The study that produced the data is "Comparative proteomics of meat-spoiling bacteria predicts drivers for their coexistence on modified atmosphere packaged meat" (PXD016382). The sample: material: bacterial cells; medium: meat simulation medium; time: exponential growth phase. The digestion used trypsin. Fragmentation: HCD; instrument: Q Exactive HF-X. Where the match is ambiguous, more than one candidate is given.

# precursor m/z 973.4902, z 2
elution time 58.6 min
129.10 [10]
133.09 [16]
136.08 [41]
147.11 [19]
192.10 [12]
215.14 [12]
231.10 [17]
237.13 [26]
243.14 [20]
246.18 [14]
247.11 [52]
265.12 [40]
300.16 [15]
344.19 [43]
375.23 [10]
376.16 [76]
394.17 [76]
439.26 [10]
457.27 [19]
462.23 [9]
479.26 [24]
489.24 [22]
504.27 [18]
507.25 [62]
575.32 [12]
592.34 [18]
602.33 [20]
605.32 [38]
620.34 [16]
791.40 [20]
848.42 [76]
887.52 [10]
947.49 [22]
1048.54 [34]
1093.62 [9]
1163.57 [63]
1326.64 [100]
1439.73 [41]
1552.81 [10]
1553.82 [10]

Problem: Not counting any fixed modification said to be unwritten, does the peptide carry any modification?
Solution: No, there is none to report.

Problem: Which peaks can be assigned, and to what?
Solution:
y1	147.11
y2	246.18
y3	375.23
y4	504.27
y5	605.32
y6	791.40
y7	848.42
y8	947.49
y9	1048.54
y10	1163.57
y11	1326.64
y12	1439.73
y13	1552.81
b2	265.12
b3	394.17
b4	507.25
b5	620.34
y1-H2O	129.10
b2-H2O	247.11
b3-H2O	376.16
b4-H2O	489.24
b5-H2O	602.33
a2	237.13
a4	479.26
a5	592.34
int EL-CO	215.14
int TE	231.10
int EL	243.14
int TEL	344.19
int TELL	457.27
Imm-Y	136.08
y13 iso1	1553.82

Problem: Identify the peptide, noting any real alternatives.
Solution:
1. YTELLYDTVGWTEEVK, probability 99%

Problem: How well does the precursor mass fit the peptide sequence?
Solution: The computed m/z is 973.4751; the error is therefore +15.5 ppm.

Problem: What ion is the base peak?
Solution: Ion y11 is the peak at m/z 1326.64: the last 11 residues (YDTVGWTEEVK), charge 1+.

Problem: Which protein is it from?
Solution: Ribonucleoside-diphosphate reductase subunit beta (nrdF, A0A2R7ZUB4, Carnobacterium divergens), residues 237 to 252 (other genes whose proteins hold it: 1).